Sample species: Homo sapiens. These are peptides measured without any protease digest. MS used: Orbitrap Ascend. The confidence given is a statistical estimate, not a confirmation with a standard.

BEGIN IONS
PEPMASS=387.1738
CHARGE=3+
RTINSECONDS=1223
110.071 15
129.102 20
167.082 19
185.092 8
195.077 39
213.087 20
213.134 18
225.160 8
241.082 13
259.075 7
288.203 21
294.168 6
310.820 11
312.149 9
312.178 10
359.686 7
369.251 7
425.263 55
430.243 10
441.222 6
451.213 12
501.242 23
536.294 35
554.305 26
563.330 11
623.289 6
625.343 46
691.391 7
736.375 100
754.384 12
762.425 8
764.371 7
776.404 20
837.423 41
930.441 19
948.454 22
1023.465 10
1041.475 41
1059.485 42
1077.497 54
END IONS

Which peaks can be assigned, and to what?
736.375 [y6-18]; 425.263 [y3]; 625.343 [y5]; 837.423 [y7-64]; 536.294 [y4-18]; 554.305 [y4]; 288.203 [y2]; 213.134 [y3^2+]; 110.071 [imm(H)]; 241.082 [b2-18]; 754.384 [y6]; 451.213 [y7^2+]; 294.168 [internal-HR]

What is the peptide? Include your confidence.
1. EEM[+15.9949]EAEHRL (firm, 99%)

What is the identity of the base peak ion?
The signal at m/z 736.375 corresponds to y6-18, namely the last 6 residues (EAEHRL), charge 1+ after loss of water.

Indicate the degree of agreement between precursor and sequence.
The calculated m/z is 387.1731, so the error is +1.8 ppm.